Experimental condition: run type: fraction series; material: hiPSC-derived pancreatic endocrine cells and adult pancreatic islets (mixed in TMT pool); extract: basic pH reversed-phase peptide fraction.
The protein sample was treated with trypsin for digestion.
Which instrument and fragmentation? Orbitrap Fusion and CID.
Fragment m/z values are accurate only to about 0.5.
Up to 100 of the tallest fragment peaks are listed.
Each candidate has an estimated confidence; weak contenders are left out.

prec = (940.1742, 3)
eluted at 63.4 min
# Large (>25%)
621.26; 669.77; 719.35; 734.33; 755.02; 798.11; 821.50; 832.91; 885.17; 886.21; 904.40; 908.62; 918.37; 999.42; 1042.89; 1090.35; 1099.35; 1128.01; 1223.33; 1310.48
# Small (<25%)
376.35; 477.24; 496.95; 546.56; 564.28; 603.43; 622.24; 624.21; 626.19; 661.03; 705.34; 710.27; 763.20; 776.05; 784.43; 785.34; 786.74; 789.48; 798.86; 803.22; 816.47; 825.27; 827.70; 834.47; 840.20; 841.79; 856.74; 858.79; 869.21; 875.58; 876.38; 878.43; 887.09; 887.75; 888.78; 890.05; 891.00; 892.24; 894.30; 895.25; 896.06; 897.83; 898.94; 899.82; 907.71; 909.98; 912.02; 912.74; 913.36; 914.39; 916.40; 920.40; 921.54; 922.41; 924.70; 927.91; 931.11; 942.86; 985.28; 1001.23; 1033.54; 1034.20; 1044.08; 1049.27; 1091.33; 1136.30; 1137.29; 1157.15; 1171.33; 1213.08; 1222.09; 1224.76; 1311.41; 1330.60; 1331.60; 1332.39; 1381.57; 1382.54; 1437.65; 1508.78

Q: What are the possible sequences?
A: [+229.1629]-K[+229.1629]GSSSSVC[+57.0215]SVASSSDISLGSTK[+229.1629] - 99%

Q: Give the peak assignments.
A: y1 376.35, y2 477.24, b6²⁺ 496.95, y3 564.28, y4 621.26, y4 M+1 622.24, b8²⁺ or b2-H2O 626.19, b9²⁺ 669.77, b10²⁺ 719.35, y5 734.33, b11²⁺ 755.02, y14²⁺ 784.43, b12-H2O²⁺ 789.48, y6 821.50, b13-H2O²⁺ 832.91, b13²⁺ 841.79, b14-H2O²⁺ 876.38, b14²⁺ 885.17, y7-H2O 916.40, b15²⁺ 942.86, b16²⁺ 999.42, y18²⁺ 1001.23, b17²⁺ 1042.89, y8 1049.27, b18-H2O²⁺ 1090.35, b18²⁺ 1099.35, b19²⁺ 1128.01, y9 1136.30, y9 M+1 1137.29, b20²⁺ 1171.33, b21-H2O²⁺ 1213.08, b21²⁺ 1222.09, y11 1310.48, y11 M+1 1311.41, y12 1381.57, y12 M+1 1382.54, b10 1437.65, b11 1508.78

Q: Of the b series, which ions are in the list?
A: b6, b9, b10, b11, b13, b14, b15, b16, b17, b18, b19, b20 and b21.

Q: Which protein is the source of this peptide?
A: E3 ubiquitin-protein ligase HECTD1 (HECTD1, Q9ULT8), residues 1382 to 1403.

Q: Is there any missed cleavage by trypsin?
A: The peptide has 1, after K1.